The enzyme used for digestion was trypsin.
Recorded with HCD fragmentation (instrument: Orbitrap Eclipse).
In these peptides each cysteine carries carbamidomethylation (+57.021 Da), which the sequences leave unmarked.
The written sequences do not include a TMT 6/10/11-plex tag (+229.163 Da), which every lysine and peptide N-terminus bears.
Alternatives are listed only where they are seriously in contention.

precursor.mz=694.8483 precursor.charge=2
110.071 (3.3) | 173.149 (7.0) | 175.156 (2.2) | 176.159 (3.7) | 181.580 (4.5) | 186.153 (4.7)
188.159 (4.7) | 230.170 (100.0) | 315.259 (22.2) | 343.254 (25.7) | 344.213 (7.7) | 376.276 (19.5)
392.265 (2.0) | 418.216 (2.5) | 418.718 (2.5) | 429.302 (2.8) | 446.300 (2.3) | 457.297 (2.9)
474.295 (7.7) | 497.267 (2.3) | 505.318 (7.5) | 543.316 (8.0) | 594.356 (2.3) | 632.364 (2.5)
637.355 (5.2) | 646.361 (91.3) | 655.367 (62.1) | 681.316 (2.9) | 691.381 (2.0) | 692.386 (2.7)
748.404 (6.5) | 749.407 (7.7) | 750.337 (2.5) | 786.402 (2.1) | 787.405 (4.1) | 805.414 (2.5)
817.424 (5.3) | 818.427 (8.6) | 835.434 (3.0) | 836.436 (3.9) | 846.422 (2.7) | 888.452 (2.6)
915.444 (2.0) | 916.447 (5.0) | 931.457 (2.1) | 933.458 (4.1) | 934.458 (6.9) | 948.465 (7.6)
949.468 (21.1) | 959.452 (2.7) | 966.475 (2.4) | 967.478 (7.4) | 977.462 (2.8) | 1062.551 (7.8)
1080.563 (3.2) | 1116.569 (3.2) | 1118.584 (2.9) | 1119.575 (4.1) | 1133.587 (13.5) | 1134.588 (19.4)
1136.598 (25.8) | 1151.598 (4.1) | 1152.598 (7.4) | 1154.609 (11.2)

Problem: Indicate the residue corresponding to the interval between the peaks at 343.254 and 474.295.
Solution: For a gap of 131.041, the match is methionine (M), with residue mass 131.040.

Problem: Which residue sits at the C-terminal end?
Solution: Lysine (K).

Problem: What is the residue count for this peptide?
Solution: Residue count: 8.

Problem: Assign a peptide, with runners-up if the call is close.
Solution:
1) IMS(+79.97)GGEEK 0.99

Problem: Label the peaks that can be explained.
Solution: whole tag 230.17, a1 315.26, b1 343.25, y1 376.28, a2 446.30, b2 474.30, y2 505.32, b3-H3PO4 543.32, y4 691.38, y5 748.40, b6-H3PO4 786.40, y6-H3PO4 817.42, b7-H3PO4 915.44, y7-H3PO4 948.47

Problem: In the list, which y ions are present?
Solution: y1, y2, y4 and y5.

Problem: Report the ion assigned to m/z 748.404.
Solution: The m/z 748.404 peak is y5, meaning the last 5 residues (GGEEK), charge 1+.

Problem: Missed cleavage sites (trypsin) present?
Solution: Zero missed sites.